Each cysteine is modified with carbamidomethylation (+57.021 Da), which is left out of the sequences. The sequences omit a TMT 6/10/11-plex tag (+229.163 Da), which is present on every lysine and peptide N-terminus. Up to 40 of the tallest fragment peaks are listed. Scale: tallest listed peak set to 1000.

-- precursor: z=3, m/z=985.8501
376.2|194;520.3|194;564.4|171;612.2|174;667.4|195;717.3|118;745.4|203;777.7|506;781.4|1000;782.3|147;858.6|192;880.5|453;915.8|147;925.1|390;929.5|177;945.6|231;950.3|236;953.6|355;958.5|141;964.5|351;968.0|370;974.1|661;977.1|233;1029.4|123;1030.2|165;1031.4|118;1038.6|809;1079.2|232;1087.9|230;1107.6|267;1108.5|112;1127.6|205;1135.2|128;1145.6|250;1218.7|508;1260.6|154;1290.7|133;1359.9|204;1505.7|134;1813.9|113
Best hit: SVSLELSSIDSSATNQNLVNM(+15.99)GSK [very strong]
Modifications: oxidation on M21 | Molecular formula: C117[13C]8H213N31[15N]2O46S | Matched intensity: 64% | Protein's organism: Saccharomyces cerevisiae | Order taken from the database: S1-E5, S8-I9, S11-A13, T14-Q16, N17-L18, G22-S23
Fragment assignments: y1 376.2, y3 520.3, y4 667.4, b5 745.4, y5 781.4, y5 iso1 782.3, b6 858.6, y6 880.5, b16-H2O 2+ 915.8, b16 2+ 925.1, b7 945.6, y16-H2O 2+ 953.6, b18-H2O 2+ 1029.4, b18 2+ 1038.6, b19-H2O 2+ 1079.2, b19 2+ 1087.9, y8 1107.6, y8 iso1 1108.5, b9-H2O 1127.6, b9 1145.6, b21 2+ 1218.7, b10 1260.6, b23 2+ 1290.7, b13 1505.7

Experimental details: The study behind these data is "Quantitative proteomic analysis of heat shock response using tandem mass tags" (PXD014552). The sample material stems from Saccharomyces cerevisiae. Yeast proteome changes during the heat shock response were quantified with TMT 2-plex labelling to assess the precision of peptide-level quantitation using multinotch MS3. Each labelled mix combines two conditions, was fractionated by basic-pH reversed-phase chromatography, and was analysed as a series of fractions; three such experiments were run. The sample: run type: fraction series; method: TMT 2-plex, multinotch SPS-MS3, Orbitrap Fusion; fraction: super-fraction 4. The fragment scans are low resolution (about ±0.5 m/z).